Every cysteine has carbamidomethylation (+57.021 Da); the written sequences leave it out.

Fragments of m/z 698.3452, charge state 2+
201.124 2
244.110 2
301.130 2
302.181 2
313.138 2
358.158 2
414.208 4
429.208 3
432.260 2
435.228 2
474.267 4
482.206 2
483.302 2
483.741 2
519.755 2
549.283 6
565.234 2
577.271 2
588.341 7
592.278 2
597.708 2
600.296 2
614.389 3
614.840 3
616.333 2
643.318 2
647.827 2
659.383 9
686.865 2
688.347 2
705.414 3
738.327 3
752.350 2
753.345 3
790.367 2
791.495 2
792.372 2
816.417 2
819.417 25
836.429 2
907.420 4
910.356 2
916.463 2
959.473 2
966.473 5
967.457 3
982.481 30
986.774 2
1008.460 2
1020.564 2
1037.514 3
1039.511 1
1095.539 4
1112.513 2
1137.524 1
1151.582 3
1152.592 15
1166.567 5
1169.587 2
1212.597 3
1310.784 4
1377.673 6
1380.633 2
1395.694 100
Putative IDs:
1. GWGLYCAGK(+86.04)AAR [very likely, 90%]
Modifications: hydroxyisobutyrylation on K9
Precursor mass error: -0.5 ppm
Explained intensity: 31%
Source protein: Sepiapterin reductase (Spr, Q64105)
Protein positions: 167-178
Organism: Mus musculus
Assigned peaks: 244.110 [b_2] | 301.130 [b_3] | 414.208 [b_4] | 549.283 [a_5] | 577.271 [b_5] | 588.341 [y_5] | 659.383 [y_6] | 819.417 [y_7] | 982.481 [y_8] | 1152.592 [y_10]

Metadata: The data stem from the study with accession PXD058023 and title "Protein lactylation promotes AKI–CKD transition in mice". Material from Mus musculus was analysed. Experimental condition: material: kidney. Protease for the digest: trypsin. What were the spectra measured on? timsTOF Pro. These are deconvoluted peaks, so an ion of higher charge, the precursor included, can appear at its 1+ m/z.